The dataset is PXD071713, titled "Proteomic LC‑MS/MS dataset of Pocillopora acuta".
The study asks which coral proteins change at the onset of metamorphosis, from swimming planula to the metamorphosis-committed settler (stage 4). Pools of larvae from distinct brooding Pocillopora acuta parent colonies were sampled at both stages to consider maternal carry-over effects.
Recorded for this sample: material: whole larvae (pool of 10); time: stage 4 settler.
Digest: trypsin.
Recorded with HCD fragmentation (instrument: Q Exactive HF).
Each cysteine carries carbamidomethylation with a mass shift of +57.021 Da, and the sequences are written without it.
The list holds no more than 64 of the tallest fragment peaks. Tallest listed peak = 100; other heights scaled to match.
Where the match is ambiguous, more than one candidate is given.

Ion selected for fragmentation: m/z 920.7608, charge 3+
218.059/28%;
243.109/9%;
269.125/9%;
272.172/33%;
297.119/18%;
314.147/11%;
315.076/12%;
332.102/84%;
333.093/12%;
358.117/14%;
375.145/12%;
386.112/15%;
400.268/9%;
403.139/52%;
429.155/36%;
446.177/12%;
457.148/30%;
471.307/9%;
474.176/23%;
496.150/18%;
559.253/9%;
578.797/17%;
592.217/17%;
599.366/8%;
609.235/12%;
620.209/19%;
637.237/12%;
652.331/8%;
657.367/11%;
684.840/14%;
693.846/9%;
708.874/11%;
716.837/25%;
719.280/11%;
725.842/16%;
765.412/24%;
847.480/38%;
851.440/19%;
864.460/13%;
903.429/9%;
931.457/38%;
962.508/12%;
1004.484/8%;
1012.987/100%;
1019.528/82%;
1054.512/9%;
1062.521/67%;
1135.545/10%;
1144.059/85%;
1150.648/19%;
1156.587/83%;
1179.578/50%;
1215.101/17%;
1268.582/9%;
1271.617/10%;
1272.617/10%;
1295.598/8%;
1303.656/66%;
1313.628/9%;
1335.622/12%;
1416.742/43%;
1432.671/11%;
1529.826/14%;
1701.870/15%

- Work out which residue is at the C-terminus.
  Arginine, symbol R.

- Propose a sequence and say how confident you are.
  CGNAAYVYCGDILFHGDTFQAKPR, 0.99

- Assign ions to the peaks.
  {"y2": 272.172, "y3": 400.268, "y4": 471.307, "y5": 599.366, "y7": 847.480, "y8": 962.508, "y9": 1019.528, "y10": 1156.587, "y10++": 578.797, "y11": 1303.656, "y11++": 652.331, "y12": 1416.742, "y12++": 708.874, "y13": 1529.826, "y13++": 765.412, "y15": 1701.870, "y15++": 851.440, "y16++": 931.457, "y17++": 1012.987, "y18++": 1062.521, "y19++": 1144.059, "y20++": 1179.578, "y21++": 1215.101, "b2": 218.059, "b3": 332.102, "b4": 403.139, "b5": 474.176, "b6": 637.237, "y19-NH3++": 1135.545, "b3-NH3": 315.076, "b4-NH3": 386.112, "b5-NH3": 457.148, "b6-NH3": 620.209, "b7-NH3": 719.280, "a4": 375.145, "internal-GNA": 243.109, "internal-GNAA": 314.147, "internal-YCGD": 496.150}

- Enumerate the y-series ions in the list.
  y2, y3, y4, y5, y7, y8, y9, y10, y11, y12, y13, y15, y16, y17, y18, y19, y20 and y21.

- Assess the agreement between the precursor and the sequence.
  m/z (calc) = 920.7601; error = +0.8 ppm.